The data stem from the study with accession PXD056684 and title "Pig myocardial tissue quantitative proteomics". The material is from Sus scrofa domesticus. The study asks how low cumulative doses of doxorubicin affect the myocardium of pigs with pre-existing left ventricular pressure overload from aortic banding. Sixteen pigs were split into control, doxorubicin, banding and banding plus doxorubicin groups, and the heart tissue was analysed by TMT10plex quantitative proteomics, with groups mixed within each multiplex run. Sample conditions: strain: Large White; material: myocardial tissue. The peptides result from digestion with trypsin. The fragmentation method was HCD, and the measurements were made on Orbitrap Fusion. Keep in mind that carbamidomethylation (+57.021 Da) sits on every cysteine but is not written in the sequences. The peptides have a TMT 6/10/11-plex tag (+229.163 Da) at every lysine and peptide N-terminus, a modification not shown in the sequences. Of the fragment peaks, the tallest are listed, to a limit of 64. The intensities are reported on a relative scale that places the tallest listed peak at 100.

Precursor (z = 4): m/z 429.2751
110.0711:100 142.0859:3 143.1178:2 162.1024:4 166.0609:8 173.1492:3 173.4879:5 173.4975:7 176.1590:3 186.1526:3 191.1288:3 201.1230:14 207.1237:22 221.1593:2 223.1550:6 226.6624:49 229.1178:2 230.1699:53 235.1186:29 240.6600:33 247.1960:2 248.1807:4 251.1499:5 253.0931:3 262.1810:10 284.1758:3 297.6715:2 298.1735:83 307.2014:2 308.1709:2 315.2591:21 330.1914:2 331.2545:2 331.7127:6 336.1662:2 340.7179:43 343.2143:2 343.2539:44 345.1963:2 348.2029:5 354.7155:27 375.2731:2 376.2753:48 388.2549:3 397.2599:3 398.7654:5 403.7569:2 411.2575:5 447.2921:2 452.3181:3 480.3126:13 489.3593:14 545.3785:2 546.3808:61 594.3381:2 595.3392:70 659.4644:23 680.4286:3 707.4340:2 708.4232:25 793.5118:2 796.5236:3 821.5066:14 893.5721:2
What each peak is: y1 (376.2753); y2 (489.3593); y3 (546.3808); y4 (659.4644); y5 (796.5236); y5^2+ (398.7654); y6 (893.5721); y6^2+ (447.2921); b1 (343.2539); b2 (480.3126); b2^2+ (240.6600); b3 (595.3392); b3^2+ (298.1735); b4 (708.4232); b4^2+ (354.7155); b5 (821.5066); b5^2+ (411.2575); a1 (315.2591); a2 (452.3181); a4 (680.4286); a5 (793.5118); int(DI-CO) (201.1230); int(PH-CO) (207.1237); int(HL-CO) (223.1550); int(DI) (229.1178); int(PH) (235.1186); int(HL) (251.1499); int(HD) (253.0931); int(HLG) (308.1709); int(LPH) (348.2029); imm. H (110.0711); cleaved tag (230.1699)
Ranking:
* LHDILPHLGIK - very high
Formula: C75[13C]8H138N18[15N]2O18 | Calculated mass: 1713.0707 Da | Precursor mass error: +0.3 ppm | Matched intensity: 80% | Precursor neutral mass: 1713.071 Da